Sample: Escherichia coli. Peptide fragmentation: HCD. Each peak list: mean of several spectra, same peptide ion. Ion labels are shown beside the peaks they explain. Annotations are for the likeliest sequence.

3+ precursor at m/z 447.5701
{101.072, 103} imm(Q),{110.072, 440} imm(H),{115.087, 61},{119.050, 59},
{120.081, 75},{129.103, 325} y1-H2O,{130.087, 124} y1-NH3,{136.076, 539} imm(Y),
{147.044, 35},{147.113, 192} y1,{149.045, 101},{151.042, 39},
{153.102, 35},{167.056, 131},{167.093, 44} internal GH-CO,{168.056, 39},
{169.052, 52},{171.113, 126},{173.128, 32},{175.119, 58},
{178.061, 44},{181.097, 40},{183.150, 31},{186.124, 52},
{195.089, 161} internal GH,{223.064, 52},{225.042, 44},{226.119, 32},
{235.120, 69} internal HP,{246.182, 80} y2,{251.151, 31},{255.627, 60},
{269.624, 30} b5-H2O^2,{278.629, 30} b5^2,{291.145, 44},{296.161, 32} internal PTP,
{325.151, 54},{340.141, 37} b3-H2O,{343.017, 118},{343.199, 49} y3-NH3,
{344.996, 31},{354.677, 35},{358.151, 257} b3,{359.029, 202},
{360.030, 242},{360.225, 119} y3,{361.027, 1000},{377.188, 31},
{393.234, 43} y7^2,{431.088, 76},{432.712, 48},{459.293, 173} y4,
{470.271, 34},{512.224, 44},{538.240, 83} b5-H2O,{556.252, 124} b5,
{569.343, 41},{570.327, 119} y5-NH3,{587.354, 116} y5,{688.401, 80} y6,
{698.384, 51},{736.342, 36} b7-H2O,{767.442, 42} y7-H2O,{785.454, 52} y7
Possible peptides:
#1 YGHPTPTQVNVK (confident, 99%)
Elemental formula: C60H93N17O18 | Theoretical neutral mass: 1339.6884 Da | Matched intensity: 52% | Bonds covered: 8 of 11 | From protein: Hydroxylamine reductase (hcp, P75825) | Location: 226-237 | Order taken from the database: Y1-H3, P4-T5